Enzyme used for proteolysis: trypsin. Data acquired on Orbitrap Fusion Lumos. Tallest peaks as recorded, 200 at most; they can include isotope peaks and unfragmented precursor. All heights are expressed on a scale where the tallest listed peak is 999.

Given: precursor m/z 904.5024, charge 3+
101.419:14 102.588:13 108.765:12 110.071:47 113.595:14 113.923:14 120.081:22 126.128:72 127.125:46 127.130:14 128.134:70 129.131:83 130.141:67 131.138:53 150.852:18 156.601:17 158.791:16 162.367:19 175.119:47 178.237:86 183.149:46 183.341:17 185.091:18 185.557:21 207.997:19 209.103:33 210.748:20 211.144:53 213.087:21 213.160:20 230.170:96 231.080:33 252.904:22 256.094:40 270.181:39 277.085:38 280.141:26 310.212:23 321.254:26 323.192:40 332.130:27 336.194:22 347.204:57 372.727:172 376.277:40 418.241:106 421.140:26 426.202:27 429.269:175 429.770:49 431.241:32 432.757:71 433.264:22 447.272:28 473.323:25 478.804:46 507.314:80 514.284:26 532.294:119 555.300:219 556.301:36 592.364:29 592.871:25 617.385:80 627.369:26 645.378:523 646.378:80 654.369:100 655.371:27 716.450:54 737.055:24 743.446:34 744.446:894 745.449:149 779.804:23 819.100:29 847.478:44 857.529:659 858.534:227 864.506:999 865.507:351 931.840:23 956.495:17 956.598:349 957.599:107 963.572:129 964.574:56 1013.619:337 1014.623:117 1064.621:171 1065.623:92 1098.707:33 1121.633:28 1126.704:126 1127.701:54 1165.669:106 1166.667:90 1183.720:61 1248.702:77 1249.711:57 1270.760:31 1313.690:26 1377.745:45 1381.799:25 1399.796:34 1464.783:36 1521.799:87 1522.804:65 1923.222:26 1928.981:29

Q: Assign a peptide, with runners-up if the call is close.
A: (tmt)-SGGTLVLVGLGSEM(ox)TTVPLVHAATR, 0.99

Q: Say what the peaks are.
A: 110.071 is immonium H, 126.128 is reporter ion, 127.125 is reporter ion, 127.130 is reporter ion, 128.134 is reporter ion, 129.131 is reporter ion, 130.141 is reporter ion, 131.138 is reporter ion, 175.119 is y1, 183.149 is internal-PL-CO, 209.103 is internal-HA, 211.144 is internal-PL, 213.160 is internal-LV, 230.170 is whole tag, 270.181 is internal-LVG, 277.085 is internal-EM(ox), 280.141 is internal-HAA, 310.212 is internal-VPL, 347.204 is y3, 418.241 is y4, 421.140 is internal-GSEM(ox), 431.241 is b3, 432.757 is y8++, 447.272 is internal-PLVH, 514.284 is b4-H2O, 532.294 is b4, 555.300 is y5, 556.301 is y5 13C, 617.385 is a5, 627.369 is b5-H2O, 645.378 is b5, 646.378 is b5 13C, 654.369 is y6, 655.371 is y6 13C, 716.450 is a6, 744.446 is b6, 745.449 is b6 13C, 847.478 is y8-NH3, 857.529 is b7, 858.534 is b7 13C, 864.506 is y8, 865.507 is y8 13C, 956.598 is b8, 957.599 is b8 13C, 963.572 is y9, 964.574 is y9 13C, 1013.619 is b9, 1014.623 is b9 13C, 1064.621 is y10, 1065.623 is y10 13C, 1098.707 is a10, 1126.704 is b10, 1127.701 is b10 13C, 1165.669 is y11, 1166.667 is y11 13C, 1183.720 is b11, 1248.702 is y12-CH4SO, 1249.711 is y12-CH4SO 13C, 1270.760 is b12, 1377.745 is y13-CH4SO, 1381.799 is b13-H2O, 1399.796 is b13, 1464.783 is y14-CH4SO, 1521.799 is y15-CH4SO, 1522.804 is y15-CH4SO 13C

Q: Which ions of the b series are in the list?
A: b3, b4, b5, b6, b7, b8, b9, b10, b11, b12 and b13.

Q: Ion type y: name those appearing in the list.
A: y1, y3, y4, y5, y6, y8, y9, y10 and y11.

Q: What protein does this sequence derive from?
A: Sorbitol dehydrogenase (SORD, A0ABI8A7R5), residues 265 to 289.

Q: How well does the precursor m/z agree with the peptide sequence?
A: Theory gives m/z 904.5036; the error is then -1.4 ppm.